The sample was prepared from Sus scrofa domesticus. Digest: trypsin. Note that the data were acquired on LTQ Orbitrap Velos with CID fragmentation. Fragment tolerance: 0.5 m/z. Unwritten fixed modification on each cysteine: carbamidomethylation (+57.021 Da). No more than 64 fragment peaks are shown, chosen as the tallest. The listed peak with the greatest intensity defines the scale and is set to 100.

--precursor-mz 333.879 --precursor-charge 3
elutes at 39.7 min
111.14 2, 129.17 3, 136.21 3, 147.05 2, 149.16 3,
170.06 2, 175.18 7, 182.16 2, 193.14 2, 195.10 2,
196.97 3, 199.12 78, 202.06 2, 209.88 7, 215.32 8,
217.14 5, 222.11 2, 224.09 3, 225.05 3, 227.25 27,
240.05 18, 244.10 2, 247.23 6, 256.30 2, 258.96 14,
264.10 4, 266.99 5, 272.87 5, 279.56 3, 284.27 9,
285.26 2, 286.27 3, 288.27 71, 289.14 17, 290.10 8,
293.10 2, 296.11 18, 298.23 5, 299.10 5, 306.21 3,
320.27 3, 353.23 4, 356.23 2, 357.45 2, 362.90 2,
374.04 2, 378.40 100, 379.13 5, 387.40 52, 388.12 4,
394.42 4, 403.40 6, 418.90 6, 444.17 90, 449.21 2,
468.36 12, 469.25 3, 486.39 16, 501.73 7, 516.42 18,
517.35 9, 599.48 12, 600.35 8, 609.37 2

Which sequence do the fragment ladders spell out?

The neutral mass is 998.615 Da for the 3+ precursor at m/z 333.879.

Series: y; read from: C-terminus; start: water plus a proton (19.018):
y1 175.18: +156.16 = R
y2 288.27: +113.09 = L/I
y4 516.42: +228.15 = a gap consistent with D + L/I, or E + V, or M + P, or N + N
Step from the last y ion to MH+: 483.20 = an unassigned stretch

b series, N-terminal residue first, counted from a proton (1.007):
b2 227.25: +226.24 = a gap consistent with E + P, or L/I + L/I
b3 356.23: +128.98 = E

Given the precursor mass, the b ion at 356.23 and the y ion at 516.42 break bonds that are 127.98 apart: K/Q

Combined: [226.24]E(K/Q)[228.15]LR. These steps give only the mass of each gap. Any L could be I.

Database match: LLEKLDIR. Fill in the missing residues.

LL weighs 226.168, for the gap of 226.24.
LD weighs 228.111, for the gap of 228.15.
Peptide mass: 998.612 Da (calculated).

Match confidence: 99%
What each peak is: 175.18 = y1, 199.12 = a2, 227.25 = b2, 258.96 = y4++, 288.27 = y2, 356.23 = b3, 378.40 = y6-H2O++, 387.40 = y6++, 444.17 = y7++, 516.42 = y4